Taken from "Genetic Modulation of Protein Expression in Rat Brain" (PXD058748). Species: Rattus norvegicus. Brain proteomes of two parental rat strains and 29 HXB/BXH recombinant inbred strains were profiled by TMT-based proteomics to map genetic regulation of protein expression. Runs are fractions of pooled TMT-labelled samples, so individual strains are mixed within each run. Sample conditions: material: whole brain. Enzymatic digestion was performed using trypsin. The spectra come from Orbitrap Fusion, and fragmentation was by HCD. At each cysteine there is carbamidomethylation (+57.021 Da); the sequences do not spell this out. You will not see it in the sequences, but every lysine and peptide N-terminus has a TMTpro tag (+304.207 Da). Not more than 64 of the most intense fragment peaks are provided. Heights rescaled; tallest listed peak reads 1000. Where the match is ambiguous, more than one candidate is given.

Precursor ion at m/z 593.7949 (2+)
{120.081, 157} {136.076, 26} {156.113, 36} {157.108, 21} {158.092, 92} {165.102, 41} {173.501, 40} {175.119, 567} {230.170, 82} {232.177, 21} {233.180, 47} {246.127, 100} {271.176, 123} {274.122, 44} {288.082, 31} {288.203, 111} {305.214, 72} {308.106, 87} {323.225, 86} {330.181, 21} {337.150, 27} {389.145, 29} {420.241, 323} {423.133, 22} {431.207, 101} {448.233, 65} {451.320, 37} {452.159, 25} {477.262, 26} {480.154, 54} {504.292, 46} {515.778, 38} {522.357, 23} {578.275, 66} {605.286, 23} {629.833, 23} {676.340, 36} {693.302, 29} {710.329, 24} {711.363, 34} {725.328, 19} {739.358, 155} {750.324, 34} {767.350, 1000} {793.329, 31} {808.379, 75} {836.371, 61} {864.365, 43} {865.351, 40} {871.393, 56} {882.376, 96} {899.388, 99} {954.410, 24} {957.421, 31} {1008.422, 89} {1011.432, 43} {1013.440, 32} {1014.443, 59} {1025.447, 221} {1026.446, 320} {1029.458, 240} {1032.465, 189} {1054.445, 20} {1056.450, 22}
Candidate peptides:
1. DGDFCLR (fairly confident)
Modifications: only the fixed ones
Molecular formula: C44[13C]7H80N12[15N]2O16S
Precursor error: -1.7 ppm
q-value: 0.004
Protein match: Calpain-8 (Capn8, Q78EJ9)
Location: 496-502
Precursor neutral mass: 1185.575 Da
Stretches of unproven order: D3-F4
Fragment assignments:
175.119	y1
288.203	y2
448.233	y3
710.329	y5
767.350	y6
420.241	b1
477.262	b2
739.358	b4
899.388	b5
157.108	y1-H2O
158.092	y1-NH3
271.176	y2-NH3
431.207	y3-NH3
578.275	y4-NH3
693.302	y5-NH3
750.324	y6-NH3
711.363	a4
871.393	a5
246.127	int CL-CO
274.122	int CL
308.106	int FC
423.133	int DFC
480.154	int GDFC
120.081	immonium F
305.214	tag ion